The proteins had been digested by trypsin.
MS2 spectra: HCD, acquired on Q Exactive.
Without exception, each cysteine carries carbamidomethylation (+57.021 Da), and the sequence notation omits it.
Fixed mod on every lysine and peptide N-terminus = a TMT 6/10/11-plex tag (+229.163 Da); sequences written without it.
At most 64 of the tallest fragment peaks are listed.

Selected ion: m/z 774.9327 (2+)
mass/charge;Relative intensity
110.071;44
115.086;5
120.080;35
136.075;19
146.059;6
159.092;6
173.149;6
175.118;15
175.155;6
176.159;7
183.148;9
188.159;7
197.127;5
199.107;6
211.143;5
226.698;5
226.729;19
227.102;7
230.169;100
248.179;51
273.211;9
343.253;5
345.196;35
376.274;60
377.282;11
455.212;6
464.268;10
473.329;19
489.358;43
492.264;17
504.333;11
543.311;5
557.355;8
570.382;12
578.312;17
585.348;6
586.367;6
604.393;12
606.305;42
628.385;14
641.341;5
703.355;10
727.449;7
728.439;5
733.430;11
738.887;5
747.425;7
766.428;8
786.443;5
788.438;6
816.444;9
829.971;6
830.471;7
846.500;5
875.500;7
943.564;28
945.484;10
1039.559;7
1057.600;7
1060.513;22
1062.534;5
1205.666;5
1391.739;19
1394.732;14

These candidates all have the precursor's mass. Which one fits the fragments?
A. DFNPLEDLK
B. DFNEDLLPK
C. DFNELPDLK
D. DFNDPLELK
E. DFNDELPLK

The peptide is DFNPLEDLK (A). b and y ions matched in the spectrum: 14 for A, 7 for B, 10 for C, 8 for D and 8 for E.

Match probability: 99%
Interpreted peaks: 230.169 = cleaved tag, 376.274 = y1, 489.358 = y2, 606.305 = b3, 345.196 = b1, 120.080 = immonium F, 943.564 = y6, 1060.513 = b7, 492.264 = b2, 578.312 = a3, 604.393 = y3, 733.430 = y4, 377.282 = y1 13C, 703.355 = b4, 464.268 = a2, 945.484 = b6, 183.148 = internal PL-CO, 816.444 = b5, 766.428 = p-NH3²⁺, 1057.600 = y7, 788.438 = a5, 586.367 = y3-H2O, 455.212 = internal PLED, 846.500 = y5, 211.143 = internal PL